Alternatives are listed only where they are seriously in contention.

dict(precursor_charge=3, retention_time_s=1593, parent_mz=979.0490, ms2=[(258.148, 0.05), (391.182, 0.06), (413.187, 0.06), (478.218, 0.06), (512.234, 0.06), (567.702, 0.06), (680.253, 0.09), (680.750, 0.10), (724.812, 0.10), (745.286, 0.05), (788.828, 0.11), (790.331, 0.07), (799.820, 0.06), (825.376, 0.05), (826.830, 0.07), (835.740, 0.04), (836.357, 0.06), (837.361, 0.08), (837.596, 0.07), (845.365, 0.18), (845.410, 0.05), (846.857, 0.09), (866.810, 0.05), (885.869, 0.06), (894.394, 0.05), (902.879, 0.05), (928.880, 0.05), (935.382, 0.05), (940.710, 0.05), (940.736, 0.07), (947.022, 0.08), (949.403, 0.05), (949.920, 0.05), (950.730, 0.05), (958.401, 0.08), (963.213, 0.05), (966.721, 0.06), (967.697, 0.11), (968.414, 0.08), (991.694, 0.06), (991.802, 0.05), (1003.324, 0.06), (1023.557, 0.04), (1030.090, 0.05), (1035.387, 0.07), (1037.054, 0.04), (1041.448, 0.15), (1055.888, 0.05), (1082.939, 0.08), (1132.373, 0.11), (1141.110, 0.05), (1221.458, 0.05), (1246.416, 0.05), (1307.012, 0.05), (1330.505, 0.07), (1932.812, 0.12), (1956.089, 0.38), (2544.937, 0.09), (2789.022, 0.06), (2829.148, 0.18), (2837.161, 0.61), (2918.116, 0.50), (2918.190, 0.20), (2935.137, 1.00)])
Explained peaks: y_3 (391.18); y_4 (478.22); y_8 (1003.32); y_9 (1132.37); y_10 (1246.42); y_11^2 (680.25); y_17^2 (1055.89); b_8 (825.38); b_8^2 (413.19); b_10 (1041.45); b_14^2 (788.83); b_15^2 (845.37); b_17 (1932.81); b_22 (2544.94); b_23^2 (1330.51); b_24 (2789.02); y_2-18 (258.15); y_7-98 (790.33); b_9-18 (894.39); b_15-18^2 (836.36); b_17-17^2 (958.40); precursor (2935.14); y_11^2 13C (680.75)
Proposed sequence: HSTSPSLDSEYNEELNEDDS[Phospho]QSDEK, 95%
Mods: phosphorylation on S20 | Molecular formula: C114H172N31O58P | Calculated monoisotopic mass: 2934.1200 Da | Intensity explained: 41% | Bond coverage: 10 of 24 | Protein match: Replication factor C subunit 1 (RFC1, P35251) | Position in protein: 1085-1109 | Species: Homo sapiens | Neutral mass: 2934.125 Da | Order not fixed by the main ion series: H1-D8, S9-E10, Y11-E14, D18-Q21

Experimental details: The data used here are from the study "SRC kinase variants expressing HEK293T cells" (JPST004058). Species of origin: Homo sapiens. Conditions of this sample: strain: HEK293T; material: cell lysate; extract: TiO2 phosphopeptide enrichment; genotype: GFP only (control). The protein sample was treated with trypsin for digestion.